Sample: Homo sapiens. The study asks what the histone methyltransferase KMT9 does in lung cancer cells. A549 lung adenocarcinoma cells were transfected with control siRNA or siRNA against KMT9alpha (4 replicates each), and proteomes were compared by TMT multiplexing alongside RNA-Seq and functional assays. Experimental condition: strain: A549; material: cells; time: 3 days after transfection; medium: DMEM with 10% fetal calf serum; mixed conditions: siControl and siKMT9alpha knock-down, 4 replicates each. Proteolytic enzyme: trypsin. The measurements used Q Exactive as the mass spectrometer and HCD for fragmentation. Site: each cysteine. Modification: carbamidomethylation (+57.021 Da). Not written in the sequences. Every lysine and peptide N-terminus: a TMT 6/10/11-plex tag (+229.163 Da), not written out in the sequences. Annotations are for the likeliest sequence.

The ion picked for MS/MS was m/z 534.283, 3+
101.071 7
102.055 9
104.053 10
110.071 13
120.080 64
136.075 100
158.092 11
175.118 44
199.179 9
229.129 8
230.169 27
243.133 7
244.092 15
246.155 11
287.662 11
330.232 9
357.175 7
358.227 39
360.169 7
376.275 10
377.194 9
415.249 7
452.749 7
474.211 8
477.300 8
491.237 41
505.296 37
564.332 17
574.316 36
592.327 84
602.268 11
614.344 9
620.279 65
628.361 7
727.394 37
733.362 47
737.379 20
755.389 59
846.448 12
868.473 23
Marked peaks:
* 175.118 = y1
* 246.155 = y2
* 377.194 = y3
* 491.237 = y4
* 620.279 = y5
* 733.362 = y6
* 846.448 = y7
* 358.227 = b1
* 505.296 = b2
* 592.327 = b3
* 755.389 = b4
* 868.473 = b5
* 158.092 = y1-17
* 229.129 = y2-17
* 360.169 = y3-17
* 474.211 = y4-17
* 602.268 = y5-18
* 574.316 = b3-18
* 737.379 = b4-18
* 330.232 = a1
* 477.300 = a2
* 564.332 = a3
* 727.394 = a4
* 243.133 = internal IE
* 244.092 = internal EN
* 357.175 = internal IEN
* 101.071 = imm. Q
* 102.055 = imm. E
* 104.053 = imm. M
* 120.080 = imm. F
* 136.075 = imm. Y
* 230.169 = cleaved tag
Candidate peptides:
1) QFSYLIENMAR (prob. 99%)
Modified residues: only the fixed ones | Chemical formula: C69[13C]4H114N17[15N]O20S | Share of listed intensity explained: 92% | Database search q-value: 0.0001 | From protein: Small ribosomal subunit protein uS2m (MRPS2, Q9Y399) | Residues: 150-160 | Organism: Homo sapiens | Precursor neutral mass: 1599.827 Da